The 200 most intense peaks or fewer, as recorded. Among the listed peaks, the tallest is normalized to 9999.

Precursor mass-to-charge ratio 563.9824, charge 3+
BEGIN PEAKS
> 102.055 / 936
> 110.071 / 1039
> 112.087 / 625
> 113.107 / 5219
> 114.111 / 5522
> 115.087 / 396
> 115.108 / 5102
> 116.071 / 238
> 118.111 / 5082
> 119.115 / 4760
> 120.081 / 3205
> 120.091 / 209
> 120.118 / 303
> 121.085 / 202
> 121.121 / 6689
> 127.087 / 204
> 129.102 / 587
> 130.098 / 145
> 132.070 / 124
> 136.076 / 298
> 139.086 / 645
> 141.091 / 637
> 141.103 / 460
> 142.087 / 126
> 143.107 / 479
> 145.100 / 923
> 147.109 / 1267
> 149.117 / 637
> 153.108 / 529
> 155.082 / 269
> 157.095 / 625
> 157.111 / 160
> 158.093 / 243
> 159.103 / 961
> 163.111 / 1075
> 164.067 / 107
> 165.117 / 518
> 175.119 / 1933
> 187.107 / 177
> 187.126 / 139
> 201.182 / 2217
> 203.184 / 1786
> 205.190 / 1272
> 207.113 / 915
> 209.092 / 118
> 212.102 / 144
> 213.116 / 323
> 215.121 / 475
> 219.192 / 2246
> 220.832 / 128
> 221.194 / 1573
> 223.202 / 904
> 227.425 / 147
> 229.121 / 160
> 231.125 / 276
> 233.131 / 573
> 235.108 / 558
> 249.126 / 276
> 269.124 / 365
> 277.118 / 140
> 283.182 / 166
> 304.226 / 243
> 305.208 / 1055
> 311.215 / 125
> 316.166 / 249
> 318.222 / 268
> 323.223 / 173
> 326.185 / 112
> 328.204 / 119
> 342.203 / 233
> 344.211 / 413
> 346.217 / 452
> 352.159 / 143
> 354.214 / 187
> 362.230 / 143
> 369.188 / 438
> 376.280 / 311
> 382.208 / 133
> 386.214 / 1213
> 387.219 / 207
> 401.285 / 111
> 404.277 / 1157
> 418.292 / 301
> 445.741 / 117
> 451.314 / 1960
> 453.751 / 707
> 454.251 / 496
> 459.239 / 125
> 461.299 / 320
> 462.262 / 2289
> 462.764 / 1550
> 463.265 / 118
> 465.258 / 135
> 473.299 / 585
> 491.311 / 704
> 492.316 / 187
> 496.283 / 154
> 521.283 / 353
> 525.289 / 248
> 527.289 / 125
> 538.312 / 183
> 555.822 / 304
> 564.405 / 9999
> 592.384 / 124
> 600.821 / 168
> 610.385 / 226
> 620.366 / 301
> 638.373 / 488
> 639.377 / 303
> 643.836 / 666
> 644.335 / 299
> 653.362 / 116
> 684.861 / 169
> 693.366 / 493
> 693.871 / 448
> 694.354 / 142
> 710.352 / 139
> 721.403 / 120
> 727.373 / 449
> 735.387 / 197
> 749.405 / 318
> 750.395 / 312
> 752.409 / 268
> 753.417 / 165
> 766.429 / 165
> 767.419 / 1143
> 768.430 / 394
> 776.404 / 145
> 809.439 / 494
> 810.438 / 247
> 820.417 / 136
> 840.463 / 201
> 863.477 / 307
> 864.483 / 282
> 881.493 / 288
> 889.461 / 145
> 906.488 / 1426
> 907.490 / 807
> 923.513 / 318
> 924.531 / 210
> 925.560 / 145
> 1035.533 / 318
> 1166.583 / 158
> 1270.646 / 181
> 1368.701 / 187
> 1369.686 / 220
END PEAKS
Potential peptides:
- (+304.21)-VSFEPGNLRPNR - 99%
Mods: an iTRAQ 8-plex tag on the N-terminus
Elemental formula: C67[13C]7H120N23[15N]O21
Theoretical neutral mass: 1688.9265 Da
Precursor mass error: -0.7 ppm
Explained intensity: 50%
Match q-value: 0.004
Neutral mass: 1688.925 Da
Stretches of unproven order: P5-N7, L8-R9, P10-N11
Marked peaks: Imm-E (102.055); Imm-R-NH3 (112.087); reporter ion (113.107); reporter ion (114.111); reporter ion (115.108); reporter ion (118.111); reporter ion (119.115); reporter ion (120.118); reporter ion (121.121); y(1)-NH3 (158.093); y(1) (175.119); internal PGN (269.124); y(5)²⁺ (328.204); y(3)-NH3 (369.188); a(1) (376.280); internal PGNL (382.208); y(3) (386.214); y(3) 13C (387.219); b(1) (404.277); y(8)-NH3²⁺ (453.751); y(8)-NH3²⁺ 13C (454.251); y(8)²⁺ (462.262); y(8)²⁺ 13C (462.764); y(8)²⁺ 13C2 (463.265); b(2)-H2O (473.299); b(2) (491.311); b(2) 13C (492.316); y(4)-NH3 (525.289); a(3) (610.385); b(3)-H2O (620.366); b(3) (638.373); b(3) 13C (639.377); y(11)²⁺ (643.836); y(11)²⁺ 13C (644.335); b(4)-H2O (749.405); y(6)-NH3 (752.409); y(6)-NH3 13C (753.417); b(4) (767.419); y(7)-NH3 (809.439); y(7)-NH3 13C (810.438); y(8)-NH3 (906.488); y(8)-NH3 13C (907.490); y(8) (923.513); b(7) (1035.533)

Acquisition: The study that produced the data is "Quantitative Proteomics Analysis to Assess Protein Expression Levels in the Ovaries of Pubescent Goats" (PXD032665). Source species: Capra hircus. Conditions of this sample: strain: Anhui white goat; material: ovary; itraq mix: prepubertal and pubertal ovaries. Enzymatic digestion was performed using trypsin. Tandem mass spectra were obtained on Q Exactive HF.